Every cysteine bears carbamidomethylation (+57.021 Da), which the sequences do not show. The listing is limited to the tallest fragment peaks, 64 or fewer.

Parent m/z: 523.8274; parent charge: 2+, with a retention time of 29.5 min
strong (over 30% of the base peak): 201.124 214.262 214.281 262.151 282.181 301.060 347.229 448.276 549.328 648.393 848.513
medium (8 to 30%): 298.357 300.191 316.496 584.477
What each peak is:
| m/z | ion |
|---|---|
| 201.124 | int VT |
| 282.181 | b(3)-H2O |
| 300.191 | b(3) |
| 347.229 | y(2) |
| 448.276 | y(3) |
| 549.328 | y(4) |
| 648.393 | y(5) |
| 848.513 | y(7) |
Suggested sequence: VVTVVTTK(lac)K
Posterior probability: 0.60
Next best: VVTVVTTKK(lac) [0.10]
Positional isomers that this scan does not fully resolve.

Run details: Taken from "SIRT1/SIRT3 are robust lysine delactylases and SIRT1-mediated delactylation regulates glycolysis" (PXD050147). Species: Homo sapiens. The sample: strain: HepG2; material: cells; health: hepatoblastoma; genotype: SIRT1 knockout; extract: lysine lactylation peptide enrichment (pan anti-Kla). The digesting enzyme was trypsin. The measurements used Q Exactive HF as the mass spectrometer and HCD for fragmentation.